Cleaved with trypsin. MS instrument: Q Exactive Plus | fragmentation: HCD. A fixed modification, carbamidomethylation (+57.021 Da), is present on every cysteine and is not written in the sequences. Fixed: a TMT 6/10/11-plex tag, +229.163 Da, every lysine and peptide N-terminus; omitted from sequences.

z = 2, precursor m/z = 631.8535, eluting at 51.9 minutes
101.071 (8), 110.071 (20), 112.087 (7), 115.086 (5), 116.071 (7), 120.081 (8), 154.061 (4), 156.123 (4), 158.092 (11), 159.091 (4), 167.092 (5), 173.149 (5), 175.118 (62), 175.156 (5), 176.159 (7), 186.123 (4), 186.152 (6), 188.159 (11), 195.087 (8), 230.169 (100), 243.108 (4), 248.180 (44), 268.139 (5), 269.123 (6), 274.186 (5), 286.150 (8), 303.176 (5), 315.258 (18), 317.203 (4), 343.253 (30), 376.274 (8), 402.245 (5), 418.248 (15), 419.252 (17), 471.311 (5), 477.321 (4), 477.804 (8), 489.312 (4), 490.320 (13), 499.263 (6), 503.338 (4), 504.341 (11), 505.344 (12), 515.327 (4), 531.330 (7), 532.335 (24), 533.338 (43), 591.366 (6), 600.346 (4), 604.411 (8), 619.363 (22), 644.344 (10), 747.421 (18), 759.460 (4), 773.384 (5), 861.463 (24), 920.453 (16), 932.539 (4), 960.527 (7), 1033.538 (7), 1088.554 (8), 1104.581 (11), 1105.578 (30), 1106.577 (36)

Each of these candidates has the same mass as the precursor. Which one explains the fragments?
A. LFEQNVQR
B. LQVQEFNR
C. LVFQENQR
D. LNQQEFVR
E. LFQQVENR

Candidate A. Number of matched b and y ions: 12 for A, 4 for B, 5 for C, 4 for D and 5 for E.

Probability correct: 0.99
Peak annotations: intact tag (230.169), y1 (175.118), b1 (343.253), b5 (861.463), b3 (619.363), a1 (315.258), b4 (747.421), y7 (920.453), b2 (490.320), y1-NH3 (158.092), y5 (644.344), immonium Q (101.071), y2-NH3 (286.150), immonium F (120.081), b6 (960.527), immonium R-NH3 (112.087), y4-NH3 (499.263), a3 (591.366), y3 (402.245), y6 (773.384), y2 (303.176), a6 (932.539)